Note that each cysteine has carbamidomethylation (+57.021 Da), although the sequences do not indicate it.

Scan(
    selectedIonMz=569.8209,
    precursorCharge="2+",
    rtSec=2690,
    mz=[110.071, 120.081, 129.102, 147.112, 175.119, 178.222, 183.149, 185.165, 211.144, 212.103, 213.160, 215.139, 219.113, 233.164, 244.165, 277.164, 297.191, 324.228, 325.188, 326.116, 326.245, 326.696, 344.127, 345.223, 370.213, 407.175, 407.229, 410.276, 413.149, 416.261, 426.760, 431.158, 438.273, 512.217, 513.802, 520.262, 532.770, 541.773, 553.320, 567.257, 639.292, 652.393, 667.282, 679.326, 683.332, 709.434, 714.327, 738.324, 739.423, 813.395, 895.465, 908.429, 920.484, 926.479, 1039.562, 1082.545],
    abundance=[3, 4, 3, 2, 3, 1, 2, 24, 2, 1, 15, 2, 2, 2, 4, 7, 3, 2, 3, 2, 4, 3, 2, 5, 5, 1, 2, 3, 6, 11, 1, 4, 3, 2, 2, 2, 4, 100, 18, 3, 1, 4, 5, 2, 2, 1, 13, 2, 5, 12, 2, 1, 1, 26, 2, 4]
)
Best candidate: VILVFCYPK (firm, 99%)
PTMs: only the fixed ones; Monoisotopic mass: 1137.6256 Da; Precursor mass error: +1.4 ppm; Matched intensity: 33%; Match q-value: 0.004
What each peak is: y7 at 926.479, a2 at 185.165, b2 at 213.160, y5 at 714.327, y6 at 813.395, y2 at 244.165, imm. F at 120.081, b3 at 326.245, y1-H2O at 129.102, y4 at 567.257, y1 at 147.112, y3 at 407.229, y8 at 1039.562, int LVFC at 520.262, int VFC at 407.175

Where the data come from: Experimental condition: run type: standard; material: synthetic tryptic peptide pool. Spectra were recorded on Orbitrap Fusion ETD using HCD fragmentation. No biological sample was used; the peptides were synthesised.